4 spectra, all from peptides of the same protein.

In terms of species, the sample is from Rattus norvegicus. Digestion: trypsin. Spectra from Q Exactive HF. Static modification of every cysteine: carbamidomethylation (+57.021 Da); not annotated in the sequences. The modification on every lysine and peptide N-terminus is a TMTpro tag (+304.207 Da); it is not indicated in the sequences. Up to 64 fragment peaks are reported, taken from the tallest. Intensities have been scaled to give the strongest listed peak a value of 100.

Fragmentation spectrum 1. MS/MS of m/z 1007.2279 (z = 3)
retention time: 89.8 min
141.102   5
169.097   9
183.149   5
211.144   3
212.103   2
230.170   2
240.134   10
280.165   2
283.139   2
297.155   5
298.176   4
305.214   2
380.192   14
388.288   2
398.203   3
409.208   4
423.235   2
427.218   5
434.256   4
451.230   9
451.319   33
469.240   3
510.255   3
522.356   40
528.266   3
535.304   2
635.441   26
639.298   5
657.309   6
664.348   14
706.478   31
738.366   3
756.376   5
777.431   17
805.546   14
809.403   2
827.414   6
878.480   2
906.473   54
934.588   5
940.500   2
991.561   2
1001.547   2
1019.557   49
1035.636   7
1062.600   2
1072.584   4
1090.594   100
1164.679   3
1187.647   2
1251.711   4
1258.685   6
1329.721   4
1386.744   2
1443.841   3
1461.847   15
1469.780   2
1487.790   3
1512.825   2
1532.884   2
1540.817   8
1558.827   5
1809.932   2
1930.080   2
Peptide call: ETELELAPAAGTAPLSETEVALAK
P(correct): 99%
Peak assignments:
451.32	y1+
522.36	y2+
635.44	y3+
706.48	y4+
805.55	y5+
934.59	y6+
1035.64	y7+
1164.68	y8+
1251.71	y9+
1461.85	y11+
1532.88	y12+
1930.08	y17+
434.26	b1+
535.30	b2+
664.35	b3+
777.43	b4+
906.47	b5+
1019.56	b6+
1090.59	b7+
1187.65	b8+
1258.69	b9+
1329.72	b10+
1386.74	b11+
1487.79	b12+
1558.83	b13+
1443.84	y11-H2O+
1072.58	b7-H2O+
1469.78	b12-H2O+
1540.82	b13-H2O+
878.48	a5+
991.56	a6+
1062.60	a7+
1001.55	prec-NH3+++
141.10	internal AP-CO
169.10	internal AP
183.15	internal PL-CO
211.14	internal PL
240.13	internal APA
280.17	internal PLS-H2O
297.16	internal PAAG
298.18	internal PLS
398.20	internal PAAGT
427.22	internal PLSE
469.24	internal PAAGTA
528.27	internal PLSET
657.31	internal PLSETE
305.21	intact tag

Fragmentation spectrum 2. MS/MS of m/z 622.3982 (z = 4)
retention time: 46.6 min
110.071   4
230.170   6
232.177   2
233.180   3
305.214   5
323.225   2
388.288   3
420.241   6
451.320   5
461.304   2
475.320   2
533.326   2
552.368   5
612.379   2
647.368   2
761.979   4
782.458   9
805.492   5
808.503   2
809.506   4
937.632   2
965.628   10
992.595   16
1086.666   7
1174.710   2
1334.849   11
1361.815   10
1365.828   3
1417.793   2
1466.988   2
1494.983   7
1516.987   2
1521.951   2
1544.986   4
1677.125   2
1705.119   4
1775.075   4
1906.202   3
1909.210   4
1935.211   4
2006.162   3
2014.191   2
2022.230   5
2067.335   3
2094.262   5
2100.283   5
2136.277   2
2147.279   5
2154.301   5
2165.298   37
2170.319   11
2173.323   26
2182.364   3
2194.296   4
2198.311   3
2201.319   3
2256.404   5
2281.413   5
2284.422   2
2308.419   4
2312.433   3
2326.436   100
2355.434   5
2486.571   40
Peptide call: DLKPKPITETK
P(correct): 99%
Peak assignments:
451.32	y1+
552.37	y2+
782.46	y4+
992.60	y6+
1521.95	y8+
2067.34	y10+
420.24	b1+
533.33	b2+
965.63	b3+
1494.98	b5+
1705.12	b7+
1935.21	b9+
937.63	a3+
1466.99	a5+
1677.13	a7+
2486.57	prec+
305.21	intact tag

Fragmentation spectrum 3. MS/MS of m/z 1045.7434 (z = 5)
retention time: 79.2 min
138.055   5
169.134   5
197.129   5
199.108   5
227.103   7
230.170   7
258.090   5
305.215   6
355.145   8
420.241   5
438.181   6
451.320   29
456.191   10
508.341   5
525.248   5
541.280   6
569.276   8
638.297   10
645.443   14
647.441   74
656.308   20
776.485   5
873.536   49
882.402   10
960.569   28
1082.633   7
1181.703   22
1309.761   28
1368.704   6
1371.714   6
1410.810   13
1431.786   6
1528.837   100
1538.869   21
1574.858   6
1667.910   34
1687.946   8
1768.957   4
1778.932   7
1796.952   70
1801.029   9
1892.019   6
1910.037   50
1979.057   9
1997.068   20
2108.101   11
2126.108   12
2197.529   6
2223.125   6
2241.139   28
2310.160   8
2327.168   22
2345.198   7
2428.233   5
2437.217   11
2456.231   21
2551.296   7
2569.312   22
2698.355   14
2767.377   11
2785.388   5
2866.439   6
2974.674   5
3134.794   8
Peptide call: DKETVQTQEELSEDSQLESVQLEGQSAVPPCTISPEPVK
P(correct): 99%
Peak assignments:
451.32	y1+
647.44	y3+
776.49	y4+
873.54	y5+
960.57	y6+
1431.79	y10+
1528.84	y11+
420.24	b1+
1082.63	b4+
1181.70	b5+
1309.76	b6+
1410.81	b7+
1538.87	b8+
1667.91	b9+
1796.95	b10+
1910.04	b11+
1997.07	b12+
2126.11	b13+
2241.14	b14+
2456.23	b16+
2569.31	b17+
2698.36	b18+
2785.39	b19+
1768.96	y14-NH3+
1778.93	b10-H2O+
1892.02	b11-H2O+
1979.06	b12-H2O+
2108.10	b13-H2O+
2223.13	b14-H2O+
2310.16	b15-H2O+
2551.30	b17-H2O+
2767.38	b19-H2O+
2866.44	b20-H2O+
2428.23	a16+
169.13	internal VP-CO
197.13	internal VP
199.11	internal PE-CO
227.10	internal PE
258.09	internal PC
355.15	internal PPC
456.19	internal PPCT
569.28	internal PPCTI
656.31	internal PPCTIS
305.22	intact tag

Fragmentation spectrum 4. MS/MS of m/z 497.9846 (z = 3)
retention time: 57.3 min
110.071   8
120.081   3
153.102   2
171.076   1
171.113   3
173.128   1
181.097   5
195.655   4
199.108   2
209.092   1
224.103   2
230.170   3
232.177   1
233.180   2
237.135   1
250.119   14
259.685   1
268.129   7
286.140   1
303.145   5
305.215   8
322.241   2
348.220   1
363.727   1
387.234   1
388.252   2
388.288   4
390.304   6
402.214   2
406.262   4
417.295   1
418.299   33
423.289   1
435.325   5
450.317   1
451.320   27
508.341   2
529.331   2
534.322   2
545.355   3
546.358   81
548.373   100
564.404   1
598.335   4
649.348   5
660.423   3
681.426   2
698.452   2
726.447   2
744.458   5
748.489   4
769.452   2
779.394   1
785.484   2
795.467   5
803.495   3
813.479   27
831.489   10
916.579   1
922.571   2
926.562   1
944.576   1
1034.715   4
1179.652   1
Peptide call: IQPTSLPK
P(correct): 99%
Peak assignments:
451.32	y1+
548.37	y2+
748.49	y4+
418.30	b1+
546.36	b2+
744.46	b4+
831.49	b5+
944.58	b6+
529.33	b2-NH3+
726.45	b4-H2O+
813.48	b5-H2O+
926.56	b6-H2O+
390.30	a1+
803.50	a5+
916.58	a6+
171.11	internal PT-CO
181.10	internal PT-H2O
199.11	internal PT
268.13	internal PTS-H2O
286.14	internal PTS
305.22	intact tag

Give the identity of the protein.
Microtubule-associated protein 4 (Map4, Q5M7W5).

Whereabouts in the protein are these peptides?
ETELELAPAAGTAPLSETEVALAK (376-399), DKETVQTQEELSEDSQLESVQLEGQSAVPPCTISPEPVK (566-604), IQPTSLPK (691-698), DLKPKPITETK (744-754).

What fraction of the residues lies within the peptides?
They cover 8% of the protein, 82 of its 1057 residues.